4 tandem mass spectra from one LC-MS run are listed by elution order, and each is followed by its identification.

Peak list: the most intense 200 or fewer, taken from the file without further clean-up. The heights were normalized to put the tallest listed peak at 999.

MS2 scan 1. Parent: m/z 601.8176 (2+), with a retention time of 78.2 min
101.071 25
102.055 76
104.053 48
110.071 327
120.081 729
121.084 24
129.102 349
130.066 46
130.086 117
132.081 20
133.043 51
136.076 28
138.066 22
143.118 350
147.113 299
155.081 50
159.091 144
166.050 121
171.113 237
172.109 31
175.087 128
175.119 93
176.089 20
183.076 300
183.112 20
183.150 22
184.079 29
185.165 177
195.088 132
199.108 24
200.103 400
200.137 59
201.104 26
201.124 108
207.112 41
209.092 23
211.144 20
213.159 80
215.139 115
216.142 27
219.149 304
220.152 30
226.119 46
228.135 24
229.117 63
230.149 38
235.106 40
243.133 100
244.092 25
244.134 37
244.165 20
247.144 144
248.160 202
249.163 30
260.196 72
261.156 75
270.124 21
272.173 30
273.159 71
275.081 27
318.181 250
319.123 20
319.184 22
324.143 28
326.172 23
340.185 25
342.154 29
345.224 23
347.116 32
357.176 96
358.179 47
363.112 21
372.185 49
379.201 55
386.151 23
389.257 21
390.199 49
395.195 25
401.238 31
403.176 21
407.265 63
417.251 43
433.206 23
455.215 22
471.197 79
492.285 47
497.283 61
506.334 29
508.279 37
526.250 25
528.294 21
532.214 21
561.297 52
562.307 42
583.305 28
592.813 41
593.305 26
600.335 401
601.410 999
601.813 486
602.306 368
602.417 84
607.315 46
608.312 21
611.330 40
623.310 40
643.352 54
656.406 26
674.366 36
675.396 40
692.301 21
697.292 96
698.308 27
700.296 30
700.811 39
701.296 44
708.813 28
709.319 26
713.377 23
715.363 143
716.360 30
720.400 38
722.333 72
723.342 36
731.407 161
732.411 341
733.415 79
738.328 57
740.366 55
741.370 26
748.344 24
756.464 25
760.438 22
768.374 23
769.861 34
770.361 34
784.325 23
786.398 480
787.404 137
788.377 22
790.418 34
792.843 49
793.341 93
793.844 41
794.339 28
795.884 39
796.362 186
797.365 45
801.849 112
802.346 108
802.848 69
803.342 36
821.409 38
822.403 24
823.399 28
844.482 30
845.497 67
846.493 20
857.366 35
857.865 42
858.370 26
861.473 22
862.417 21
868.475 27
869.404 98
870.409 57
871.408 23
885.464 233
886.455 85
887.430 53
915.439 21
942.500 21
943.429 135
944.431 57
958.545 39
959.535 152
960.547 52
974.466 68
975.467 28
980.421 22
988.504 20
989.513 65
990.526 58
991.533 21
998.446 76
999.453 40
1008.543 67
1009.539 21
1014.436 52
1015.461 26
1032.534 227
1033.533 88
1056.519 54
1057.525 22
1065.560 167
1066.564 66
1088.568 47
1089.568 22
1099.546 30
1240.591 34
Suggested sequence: HGFEPEVFLK 90%
Elemental formula: C58H83N13O15
Precursor mass error: +6.2 ppm
Cleavages seen: 8 of 9
Assigned peaks:
immonium E: 102.06
immonium H: 110.07
immonium F: 120.08
immonium F 13C: 121.08
y1-H2O+: 129.10
y1-NH3+: 130.09
y1+: 147.11
b2+: 195.09
y2+: 260.20
b3-H2O+: 324.14
internal PEV: 326.17
b3+: 342.15
y3-H2O+: 389.26
y3+: 407.27
internal EPEV: 455.22
b4+: 471.20
y4+: 506.33
precursor-H2O++: 592.81
precursor-NH3++: 593.31
precursor++: 601.81
b6+: 697.29
b7+: 796.36
b7+ 13C: 797.37
y7+: 861.47
a8+: 915.44
b8+: 943.43
b8+ 13C: 944.43
y8+: 1008.54
y8+ 13C: 1009.54
b9+: 1056.52
b9+ 13C: 1057.53
y9+: 1065.56
y9+ 13C: 1066.56
Probably mixed in: AVFVADPIENK, 2+, precursor 601.82. Ions: b2+ 171.11, y2+ 261.16, b3+ 318.18, y3+ 390.20, b4+ 417.25, y5+ 600.34, y6+ 715.36, y7+ 786.40, y8+ 885.46, y9+ 1032.53

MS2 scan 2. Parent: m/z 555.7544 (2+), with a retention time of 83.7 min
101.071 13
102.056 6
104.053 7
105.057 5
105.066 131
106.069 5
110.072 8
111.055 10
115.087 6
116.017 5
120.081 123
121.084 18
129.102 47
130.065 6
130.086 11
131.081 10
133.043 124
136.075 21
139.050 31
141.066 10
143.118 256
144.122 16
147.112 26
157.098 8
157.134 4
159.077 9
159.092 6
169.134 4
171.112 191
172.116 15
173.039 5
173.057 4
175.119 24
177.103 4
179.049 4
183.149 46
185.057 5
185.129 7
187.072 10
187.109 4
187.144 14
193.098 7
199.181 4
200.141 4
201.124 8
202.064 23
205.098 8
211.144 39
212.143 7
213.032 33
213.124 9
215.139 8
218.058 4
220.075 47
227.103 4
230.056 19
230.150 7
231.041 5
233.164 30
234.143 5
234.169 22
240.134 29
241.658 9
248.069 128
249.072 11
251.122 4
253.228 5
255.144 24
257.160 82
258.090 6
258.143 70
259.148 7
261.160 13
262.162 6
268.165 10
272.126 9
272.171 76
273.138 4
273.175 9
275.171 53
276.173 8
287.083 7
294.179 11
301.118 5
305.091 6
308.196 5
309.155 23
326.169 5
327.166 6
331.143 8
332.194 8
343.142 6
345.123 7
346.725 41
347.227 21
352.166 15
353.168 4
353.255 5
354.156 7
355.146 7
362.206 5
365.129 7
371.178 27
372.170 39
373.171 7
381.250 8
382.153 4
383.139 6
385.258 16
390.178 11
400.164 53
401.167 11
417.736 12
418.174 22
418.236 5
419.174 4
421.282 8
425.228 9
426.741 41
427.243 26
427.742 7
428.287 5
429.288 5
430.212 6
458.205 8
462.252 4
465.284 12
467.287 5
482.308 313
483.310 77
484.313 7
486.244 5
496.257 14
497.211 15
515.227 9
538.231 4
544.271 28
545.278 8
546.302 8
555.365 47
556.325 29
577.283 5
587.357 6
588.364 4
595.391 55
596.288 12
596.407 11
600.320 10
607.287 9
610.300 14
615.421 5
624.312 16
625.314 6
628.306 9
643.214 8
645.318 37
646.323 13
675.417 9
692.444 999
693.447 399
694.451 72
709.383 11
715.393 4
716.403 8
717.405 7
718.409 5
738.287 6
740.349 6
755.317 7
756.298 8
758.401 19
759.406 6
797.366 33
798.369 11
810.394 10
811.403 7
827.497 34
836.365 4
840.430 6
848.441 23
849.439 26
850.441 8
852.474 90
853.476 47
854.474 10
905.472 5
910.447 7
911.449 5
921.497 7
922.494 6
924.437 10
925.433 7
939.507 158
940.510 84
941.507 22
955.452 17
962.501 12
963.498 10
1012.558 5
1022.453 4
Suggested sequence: ADNWQAMFK 90%
Elemental formula: C50H71N13O14S
Precursor mass error: -2.0 ppm
Cleavages seen: 6 of 8
Assigned peaks:
immonium Q: 101.07
immonium M: 104.05
immonium F: 120.08
immonium F 13C: 121.08
y1-H2O+: 129.10
y1-NH3+: 130.09
y1+: 147.11
a2+: 159.08
immonium W: 159.09
b2+: 187.07
y2+: 294.18
y4+: 496.26
y5-NH3+: 607.29
y5+: 624.31
y5+ 13C: 625.31
y6+: 810.39
y6+ 13C: 811.40
y7+: 924.44
y7+ 13C: 925.43
Probably mixed in: GLSC(+57.02)PLPLPR, 2+, precursor 555.31. Ions: b2+ 171.11, y1+ 175.12, b3+ 258.14, y2+ 272.17, y3+ 385.26, b4+ 418.17, y4+ 482.31, b5+ 515.23, y5+ 595.39, b6+ 628.31, y6+ 692.44, y7+ 852.47, y8+ 939.51

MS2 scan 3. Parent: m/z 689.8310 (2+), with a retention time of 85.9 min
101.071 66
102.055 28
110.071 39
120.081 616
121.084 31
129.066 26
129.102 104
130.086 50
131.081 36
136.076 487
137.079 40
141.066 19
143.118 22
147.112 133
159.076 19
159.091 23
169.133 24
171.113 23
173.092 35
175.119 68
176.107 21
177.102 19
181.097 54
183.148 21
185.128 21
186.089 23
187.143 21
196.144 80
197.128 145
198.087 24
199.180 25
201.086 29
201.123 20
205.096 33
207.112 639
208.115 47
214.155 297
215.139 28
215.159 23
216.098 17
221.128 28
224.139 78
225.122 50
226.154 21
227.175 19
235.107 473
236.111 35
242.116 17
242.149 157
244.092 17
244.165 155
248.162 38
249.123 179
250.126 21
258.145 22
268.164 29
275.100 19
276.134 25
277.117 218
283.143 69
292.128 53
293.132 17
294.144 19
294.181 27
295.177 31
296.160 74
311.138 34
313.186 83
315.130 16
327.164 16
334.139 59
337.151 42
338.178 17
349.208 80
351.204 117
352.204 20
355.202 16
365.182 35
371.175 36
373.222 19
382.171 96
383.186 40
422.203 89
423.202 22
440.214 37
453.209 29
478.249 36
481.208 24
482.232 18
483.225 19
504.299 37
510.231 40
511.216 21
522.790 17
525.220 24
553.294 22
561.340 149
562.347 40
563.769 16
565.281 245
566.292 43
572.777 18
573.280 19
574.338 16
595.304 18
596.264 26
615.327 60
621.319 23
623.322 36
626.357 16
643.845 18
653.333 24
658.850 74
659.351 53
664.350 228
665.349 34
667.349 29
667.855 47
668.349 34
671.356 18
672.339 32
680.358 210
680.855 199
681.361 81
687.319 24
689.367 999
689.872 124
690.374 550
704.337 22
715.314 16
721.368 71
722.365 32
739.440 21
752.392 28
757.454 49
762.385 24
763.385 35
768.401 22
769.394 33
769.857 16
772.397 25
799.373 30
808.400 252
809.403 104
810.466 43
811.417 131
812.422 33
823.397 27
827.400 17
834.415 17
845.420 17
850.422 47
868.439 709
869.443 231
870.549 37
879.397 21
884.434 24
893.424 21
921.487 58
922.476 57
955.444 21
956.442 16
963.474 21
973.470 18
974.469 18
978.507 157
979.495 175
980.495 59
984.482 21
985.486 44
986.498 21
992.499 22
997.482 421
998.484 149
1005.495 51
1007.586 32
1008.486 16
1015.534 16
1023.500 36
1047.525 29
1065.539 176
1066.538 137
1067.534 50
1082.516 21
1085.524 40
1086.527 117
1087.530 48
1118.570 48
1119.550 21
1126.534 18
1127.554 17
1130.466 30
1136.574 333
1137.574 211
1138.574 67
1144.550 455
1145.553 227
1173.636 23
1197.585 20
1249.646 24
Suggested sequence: AYFEGFVSETTK 99%
Elemental formula: C64H91N13O21
Precursor mass error: +1.6 ppm
Cleavages seen: 10 of 11
Assigned peaks:
immonium E: 102.06
immonium F: 120.08
immonium F 13C: 121.08
y1-H2O+: 129.10
y1-NH3+: 130.09
immonium Y: 136.08
immonium Y 13C: 137.08
y1+: 147.11
internal GF-CO: 177.10
internal GF: 205.10
a2+: 207.11
a2+ 13C: 208.12
b2+: 235.11
b2+ 13C: 236.11
y2+: 248.16
internal FE-CO: 249.12
internal FE-CO 13C: 250.13
internal FE: 277.12
internal YF-CO: 283.14
internal YF: 311.14
internal FEG: 334.14
y3+: 349.21
b3+: 382.17
y4+: 478.25
internal FEGF: 481.21
a4+: 483.23
b4+: 511.22
y10-H2O++: 563.77
y5+: 565.28
y10++: 572.78
y10++ 13C: 573.28
y6+: 664.35
y6+ 13C: 665.35
b6+: 715.31
y7+: 811.42
y7+ 13C: 812.42
y8-H2O+: 850.42
y8+: 868.44
y8+ 13C: 869.44
y9+: 997.48
y9+ 13C: 998.48
y10-H2O+: 1126.53
y10+: 1144.55
y10+ 13C: 1145.55
Probably mixed in: QLASGLSC(+57.02)PIGFK, 2+, precursor 689.36. Ions: b2+ 242.15, y2+ 294.18, b3+ 313.19, y3+ 351.20, y5+ 561.34, y6+ 721.37, y7+ 808.40, y8+ 921.49, y9+ 978.51, y10+ 1065.54, y11+ 1136.57

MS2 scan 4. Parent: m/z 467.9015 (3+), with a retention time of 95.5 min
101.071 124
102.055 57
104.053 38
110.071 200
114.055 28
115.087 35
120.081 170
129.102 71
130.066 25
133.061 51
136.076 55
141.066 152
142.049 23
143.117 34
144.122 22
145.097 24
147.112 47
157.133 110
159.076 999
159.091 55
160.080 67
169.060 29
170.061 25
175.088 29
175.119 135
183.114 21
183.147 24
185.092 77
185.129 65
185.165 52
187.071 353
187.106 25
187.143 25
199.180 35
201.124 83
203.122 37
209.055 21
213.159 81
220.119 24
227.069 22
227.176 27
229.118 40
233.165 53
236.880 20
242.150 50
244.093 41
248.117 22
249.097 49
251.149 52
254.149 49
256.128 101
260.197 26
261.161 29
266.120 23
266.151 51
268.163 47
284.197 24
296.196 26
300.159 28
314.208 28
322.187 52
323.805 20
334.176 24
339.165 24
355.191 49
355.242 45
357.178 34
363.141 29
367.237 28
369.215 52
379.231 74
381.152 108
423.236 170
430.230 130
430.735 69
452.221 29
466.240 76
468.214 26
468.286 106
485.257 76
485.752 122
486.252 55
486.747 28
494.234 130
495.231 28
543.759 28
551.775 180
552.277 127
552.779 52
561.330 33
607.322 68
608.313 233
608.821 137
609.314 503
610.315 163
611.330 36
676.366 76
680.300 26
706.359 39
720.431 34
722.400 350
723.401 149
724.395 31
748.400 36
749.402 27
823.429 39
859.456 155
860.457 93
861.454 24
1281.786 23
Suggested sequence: DALDQHLWTFR 99%
Elemental formula: C64H92N18O18
Precursor mass error: -0.7 ppm
Cleavages seen: 8 of 10
Assigned peaks:
immonium Q: 101.07
immonium H: 110.07
immonium F: 120.08
internal AL-CO: 157.13
a2+: 159.08
immonium W: 159.09
a2+ 13C: 160.08
b2-H2O+: 169.06
y1+: 175.12
internal AL: 185.13
b2+: 187.07
internal LD-CO: 201.12
internal LD: 229.12
internal DQ: 244.09
internal HL: 251.15
b3+: 300.16
y2+: 322.19
internal LDQ: 357.18
internal DQH: 381.15
y3+: 423.24
y6++: 430.23
y6++ 13C: 430.74
y7-H2O++: 485.26
y7-NH3++: 485.75
y7-NH3++ 13C: 486.25
internal LDQH: 494.23
y8++: 551.78
y8++ 13C: 552.28
y8++ 13C2: 552.78
y9++: 608.31
y9++ 13C: 608.82
y4+: 609.31
y4+ 13C: 610.32
b6+: 680.30
y5+: 722.40
y5+ 13C: 723.40
y6+: 859.46
y6+ 13C: 860.46
y6+ 13C2: 861.45

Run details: The enzyme used for digestion was trypsin. MS2 spectra: HCD, acquired on Orbitrap Exploris 480.